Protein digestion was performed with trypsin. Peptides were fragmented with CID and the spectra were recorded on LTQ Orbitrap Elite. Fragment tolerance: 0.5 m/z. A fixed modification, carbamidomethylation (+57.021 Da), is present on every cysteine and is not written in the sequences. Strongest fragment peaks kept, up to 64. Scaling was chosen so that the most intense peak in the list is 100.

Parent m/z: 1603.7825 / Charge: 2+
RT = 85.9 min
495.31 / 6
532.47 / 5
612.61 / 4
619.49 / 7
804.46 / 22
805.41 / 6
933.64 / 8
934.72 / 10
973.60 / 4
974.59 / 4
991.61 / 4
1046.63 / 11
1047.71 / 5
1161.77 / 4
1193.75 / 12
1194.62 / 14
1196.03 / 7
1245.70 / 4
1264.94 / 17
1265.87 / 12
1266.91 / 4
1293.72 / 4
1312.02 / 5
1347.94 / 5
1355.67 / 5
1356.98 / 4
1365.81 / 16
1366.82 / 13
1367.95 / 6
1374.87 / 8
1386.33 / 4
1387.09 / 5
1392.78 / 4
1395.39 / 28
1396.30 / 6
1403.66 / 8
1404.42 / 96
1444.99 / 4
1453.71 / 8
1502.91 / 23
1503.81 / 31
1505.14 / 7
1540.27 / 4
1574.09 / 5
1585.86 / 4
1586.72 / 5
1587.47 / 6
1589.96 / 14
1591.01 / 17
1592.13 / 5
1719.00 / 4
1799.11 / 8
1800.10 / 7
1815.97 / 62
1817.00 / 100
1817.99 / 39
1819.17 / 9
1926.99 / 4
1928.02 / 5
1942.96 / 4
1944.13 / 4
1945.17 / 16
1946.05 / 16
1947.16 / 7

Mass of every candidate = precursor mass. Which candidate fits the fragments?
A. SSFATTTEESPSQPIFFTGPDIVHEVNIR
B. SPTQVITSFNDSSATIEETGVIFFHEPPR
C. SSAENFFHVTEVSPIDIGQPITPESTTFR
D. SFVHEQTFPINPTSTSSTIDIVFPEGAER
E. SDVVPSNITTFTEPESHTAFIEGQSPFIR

Option E, SDVVPSNITTFTEPESHTAFIEGQSPFIR.

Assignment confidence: 0.99
What each peak is: 532.47: y4 | 619.49: y5 | 804.46: y7 | 805.41: y7 13C | 933.64: y8 | 1046.63: y9 | 1047.71: y9 13C | 1161.77: b11 | 1193.75: y10 | 1245.70: b12-NH3 | 1264.94: y11 | 1265.87: y11 13C | 1347.94: y12-H2O | 1365.81: y12 | 1366.82: y12 13C | 1374.87: b13-NH3 | 1453.71: y26++ | 1502.91: y13 | 1589.96: y14 | 1719.00: y15 | 1799.11: y16-NH3 | 1800.10: y16-NH3 13C | 1815.97: y16 | 1926.99: y17-H2O | 1942.96: b18 | 1944.13: b18 13C | 1945.17: y17 | 1946.05: y17 13C